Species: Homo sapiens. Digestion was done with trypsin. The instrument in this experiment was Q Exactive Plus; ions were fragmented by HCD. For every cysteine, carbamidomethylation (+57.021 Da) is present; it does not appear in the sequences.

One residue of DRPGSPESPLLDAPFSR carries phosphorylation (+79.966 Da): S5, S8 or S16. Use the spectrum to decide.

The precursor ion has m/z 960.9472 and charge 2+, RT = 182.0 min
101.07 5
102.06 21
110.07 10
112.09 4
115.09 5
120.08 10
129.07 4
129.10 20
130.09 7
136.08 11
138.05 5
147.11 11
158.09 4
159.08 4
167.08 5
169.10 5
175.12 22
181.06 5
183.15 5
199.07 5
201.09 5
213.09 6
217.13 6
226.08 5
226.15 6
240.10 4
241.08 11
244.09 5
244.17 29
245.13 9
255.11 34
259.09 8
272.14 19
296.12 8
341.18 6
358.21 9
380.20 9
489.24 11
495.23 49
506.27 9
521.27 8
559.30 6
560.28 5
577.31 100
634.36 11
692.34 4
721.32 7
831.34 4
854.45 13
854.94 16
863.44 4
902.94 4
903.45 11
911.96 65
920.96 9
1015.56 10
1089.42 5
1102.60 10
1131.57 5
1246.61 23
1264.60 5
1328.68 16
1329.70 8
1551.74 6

Modification at S5 explains y10 at 1102.60 and y12 at 1328.68; modification at S8 does not. The modification must be on S5, not on S16, to fit y5 at 577.31, y10 at 1102.60 and y12 at 1328.68. The answer is S5, corresponding to DRPGS[Phospho]PESPLLDAPFSR.

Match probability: 99%
Assignments: y1 at 175.12, y4 at 506.27, y5 at 577.31, y6 at 692.34, y9 at 1015.56, y10 at 1102.60, y12 at 1328.68, b2 at 272.14, y1-NH3 at 158.09, y2-NH3 at 245.13, y4-NH3 at 489.24, y5-H2O at 559.30, y5-NH3 at 560.28, y16-H3PO4^2 at 854.45, b2-NH3 at 255.11, b5-H3PO4 at 495.23, b7-H3PO4 at 721.32, b11-H3PO4 at 1131.57, b12-H3PO4 at 1246.61, p-H3PO4^2 at 911.96, internal AP at 169.10, immonium E at 102.06, immonium R-NH3 at 112.09, immonium F at 120.08, y16-H3PO4^2 13C at 854.94